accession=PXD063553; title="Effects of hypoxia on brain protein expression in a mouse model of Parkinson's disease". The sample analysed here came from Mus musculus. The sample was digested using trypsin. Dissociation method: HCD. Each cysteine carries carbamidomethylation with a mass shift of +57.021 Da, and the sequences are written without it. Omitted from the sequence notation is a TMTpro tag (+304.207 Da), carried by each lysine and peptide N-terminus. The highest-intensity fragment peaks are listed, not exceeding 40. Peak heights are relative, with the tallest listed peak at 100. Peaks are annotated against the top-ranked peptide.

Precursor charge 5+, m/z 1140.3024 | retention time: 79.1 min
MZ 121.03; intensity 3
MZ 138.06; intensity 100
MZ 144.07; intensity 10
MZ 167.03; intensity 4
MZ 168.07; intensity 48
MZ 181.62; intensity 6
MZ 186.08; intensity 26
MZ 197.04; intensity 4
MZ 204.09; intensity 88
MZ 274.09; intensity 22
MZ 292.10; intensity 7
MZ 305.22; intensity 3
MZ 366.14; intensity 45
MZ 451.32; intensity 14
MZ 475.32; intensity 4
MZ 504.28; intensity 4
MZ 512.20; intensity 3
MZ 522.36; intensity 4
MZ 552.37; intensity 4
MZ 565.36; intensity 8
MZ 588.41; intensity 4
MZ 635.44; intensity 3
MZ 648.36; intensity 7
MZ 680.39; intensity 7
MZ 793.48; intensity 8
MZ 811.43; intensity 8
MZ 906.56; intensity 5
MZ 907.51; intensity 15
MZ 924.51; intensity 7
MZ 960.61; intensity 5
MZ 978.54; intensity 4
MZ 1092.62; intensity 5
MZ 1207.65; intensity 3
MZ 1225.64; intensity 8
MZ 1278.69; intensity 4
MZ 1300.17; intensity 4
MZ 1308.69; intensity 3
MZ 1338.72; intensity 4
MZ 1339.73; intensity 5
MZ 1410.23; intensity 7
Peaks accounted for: none made
First choice: unidentified